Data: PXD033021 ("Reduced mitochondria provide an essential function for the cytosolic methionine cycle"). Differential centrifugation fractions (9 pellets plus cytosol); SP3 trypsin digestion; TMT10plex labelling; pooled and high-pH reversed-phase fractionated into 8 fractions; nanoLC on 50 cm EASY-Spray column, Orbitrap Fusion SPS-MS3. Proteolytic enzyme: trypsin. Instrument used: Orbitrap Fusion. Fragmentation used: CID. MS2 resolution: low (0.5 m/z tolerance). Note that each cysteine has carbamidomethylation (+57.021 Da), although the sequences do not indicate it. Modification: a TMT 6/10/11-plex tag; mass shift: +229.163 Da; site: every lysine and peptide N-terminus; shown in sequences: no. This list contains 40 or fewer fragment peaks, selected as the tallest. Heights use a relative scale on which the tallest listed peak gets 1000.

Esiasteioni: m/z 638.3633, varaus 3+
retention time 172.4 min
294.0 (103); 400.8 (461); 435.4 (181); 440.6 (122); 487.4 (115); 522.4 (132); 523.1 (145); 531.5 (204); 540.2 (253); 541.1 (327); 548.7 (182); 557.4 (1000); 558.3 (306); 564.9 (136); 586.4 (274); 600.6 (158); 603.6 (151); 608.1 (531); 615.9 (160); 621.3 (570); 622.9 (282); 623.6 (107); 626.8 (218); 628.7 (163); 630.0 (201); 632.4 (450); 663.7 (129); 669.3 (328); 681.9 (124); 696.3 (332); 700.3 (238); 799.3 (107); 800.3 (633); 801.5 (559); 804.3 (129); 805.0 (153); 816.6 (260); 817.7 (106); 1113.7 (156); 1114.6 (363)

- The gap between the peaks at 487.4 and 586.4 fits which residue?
  The gap equals 99.0 and corresponds to valine (V), which has a residue mass of 99.1.

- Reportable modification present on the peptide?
  No reportable modification.

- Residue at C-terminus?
  It is arginine (R).

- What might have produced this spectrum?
  - EQVLTPSLFFSFLR (prob. 99%)

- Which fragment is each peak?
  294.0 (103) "unassigned"; 400.8 (461) "unassigned"; 435.4 (181) "y3"; 440.6 (122) "unassigned"; 487.4 (115) "b2"; 522.4 (132) "y4"; 523.1 (145) "unassigned"; 531.5 (204) "unassigned"; 540.2 (253) "unassigned"; 541.1 (327) "unassigned"; 548.7 (182) "unassigned"; 557.4 (1000) "y9(2+)"; 558.3 (306) "unassigned"; 564.9 (136) "unassigned"; 586.4 (274) "b3"; 600.6 (158) "unassigned"; 603.6 (151) "unassigned"; 608.1 (531) "y10(2+)"; 615.9 (160) "unassigned"; 621.3 (570) "unassigned"; 622.9 (282) "b9(2+)"; 623.6 (107) "unassigned"; 626.8 (218) "unassigned"; 628.7 (163) "unassigned"; 630.0 (201) "unassigned"; 632.4 (450) "prec-H2O(3+)"; 663.7 (129) "unassigned"; 669.3 (328) "y5"; 681.9 (124) "unassigned"; 696.3 (332) "b10(2+)"; 700.3 (238) "unassigned"; 799.3 (107) "unassigned"; 800.3 (633) "b5"; 801.5 (559) "unassigned"; 804.3 (129) "unassigned"; 805.0 (153) "unassigned"; 816.6 (260) "y6"; 817.7 (106) "y6 13C"; 1113.7 (156) "y9"; 1114.6 (363) "unassigned"

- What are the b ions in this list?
  b2, b3, b5, b9 and b10.

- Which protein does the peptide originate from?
  Linear gramicidin synthase subunit C (PAPYR_2616, A0ABQ8UQN4), residues 4239 to 4252.

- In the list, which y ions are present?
  y3, y4, y5, y6, y9 and y10.

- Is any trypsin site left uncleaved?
  None.